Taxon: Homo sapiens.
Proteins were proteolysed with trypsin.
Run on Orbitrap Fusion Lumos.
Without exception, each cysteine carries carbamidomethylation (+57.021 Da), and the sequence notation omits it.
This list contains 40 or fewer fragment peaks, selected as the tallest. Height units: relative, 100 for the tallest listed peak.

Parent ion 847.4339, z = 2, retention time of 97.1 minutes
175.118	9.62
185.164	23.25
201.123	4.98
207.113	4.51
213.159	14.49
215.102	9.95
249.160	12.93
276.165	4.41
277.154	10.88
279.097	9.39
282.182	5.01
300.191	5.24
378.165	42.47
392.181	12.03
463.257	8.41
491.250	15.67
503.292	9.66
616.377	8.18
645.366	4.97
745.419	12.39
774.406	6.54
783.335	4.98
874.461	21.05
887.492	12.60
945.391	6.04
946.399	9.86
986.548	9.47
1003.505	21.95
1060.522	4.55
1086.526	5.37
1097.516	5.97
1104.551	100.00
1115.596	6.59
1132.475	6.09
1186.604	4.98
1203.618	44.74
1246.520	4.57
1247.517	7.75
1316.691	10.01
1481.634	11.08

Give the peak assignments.
175.118: y1 +R; 276.165: y2 +T; 503.292: y4 +NL; 616.377: y5 +I; 745.419: y6 +E; 874.461: y7 +E; 1003.505: y8 +E; 1104.551: y9 +T; 1203.618: y10 +V; 215.102: b2 +VD; 378.165: b3 +Y; 491.250: b4 +L; 1186.604: y10-NH3; 463.257: a4; 185.164: internal LV-CO; 201.123: internal VT; 213.159: internal LV; 249.160: internal YL-CO; 277.154: internal YL; 279.097: internal DY; 392.181: internal DYL

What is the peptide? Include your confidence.
VDYLVTEEEINLTR - 99%

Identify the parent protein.
Synaptojanin-2-binding protein (SYNJ2BP, P57105), residues 5 to 18.

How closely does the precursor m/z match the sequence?
A theoretical m/z of 847.4358 puts the error at -2.2 ppm.

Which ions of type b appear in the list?
b2, b3 and b4.

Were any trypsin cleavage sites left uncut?
No site was missed.